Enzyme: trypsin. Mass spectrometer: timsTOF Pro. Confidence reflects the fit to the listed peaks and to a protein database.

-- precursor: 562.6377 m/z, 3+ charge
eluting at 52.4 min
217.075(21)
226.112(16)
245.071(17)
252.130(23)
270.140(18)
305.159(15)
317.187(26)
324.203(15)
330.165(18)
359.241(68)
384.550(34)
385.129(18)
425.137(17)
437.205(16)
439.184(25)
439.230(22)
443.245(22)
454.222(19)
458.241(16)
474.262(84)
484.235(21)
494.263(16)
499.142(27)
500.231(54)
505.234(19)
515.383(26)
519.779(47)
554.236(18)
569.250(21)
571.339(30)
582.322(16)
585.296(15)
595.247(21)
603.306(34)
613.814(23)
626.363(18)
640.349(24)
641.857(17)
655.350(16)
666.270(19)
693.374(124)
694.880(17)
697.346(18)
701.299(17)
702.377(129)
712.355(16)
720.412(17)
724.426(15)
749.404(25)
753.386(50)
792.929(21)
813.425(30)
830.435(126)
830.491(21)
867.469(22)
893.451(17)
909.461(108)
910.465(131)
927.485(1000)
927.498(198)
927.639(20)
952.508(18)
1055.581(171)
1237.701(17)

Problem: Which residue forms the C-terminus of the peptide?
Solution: R, arginine.

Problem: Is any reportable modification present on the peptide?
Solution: No modification to report.

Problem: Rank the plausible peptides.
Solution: TSISELKPQVEDLAR - confident

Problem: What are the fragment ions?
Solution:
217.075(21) [none]
226.112(16) [none]
245.071(17) [none]
252.130(23) [none]
270.140(18) [none]
305.159(15) [none]
317.187(26) [none]
324.203(15) [none]
330.165(18) [internal-ISE]
359.241(68) [y3]
384.550(34) [none]
385.129(18) [none]
425.137(17) [none]
437.205(16) [none]
439.184(25) [none]
439.230(22) [none]
443.245(22) [internal-ISEL]
454.222(19) [none]
458.241(16) [none]
474.262(84) [y4]
484.235(21) [none]
494.263(16) [none]
499.142(27) [none]
500.231(54) [b5-H2O]
505.234(19) [none]
515.383(26) [none]
519.779(47) [y9-NH3²⁺]
554.236(18) [none]
569.250(21) [internal-PQVED]
571.339(30) [none]
582.322(16) [none]
585.296(15) [y5-H2O]
595.247(21) [none]
603.306(34) [y5]
613.814(23) [none]
626.363(18) [none]
640.349(24) [y11-H2O²⁺]
641.857(17) [none]
655.350(16) [none]
666.270(19) [none]
693.374(124) [none]
694.880(17) [none]
697.346(18) [none]
701.299(17) [none]
702.377(129) [y6]
712.355(16) [b13-NH3²⁺]
720.412(17) [none]
724.426(15) [none]
749.404(25) [y13²⁺]
753.386(50) [none]
792.929(21) [y14²⁺]
813.425(30) [none]
830.435(126) [y7]
830.491(21) [none]
867.469(22) [none]
893.451(17) [none]
909.461(108) [y8-H2O]
910.465(131) [y8-NH3]
927.485(1000) [y8]
927.498(198) [none]
927.639(20) [none]
952.508(18) [none]
1055.581(171) [y9]
1237.701(17) [none]

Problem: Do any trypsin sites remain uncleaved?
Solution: None present.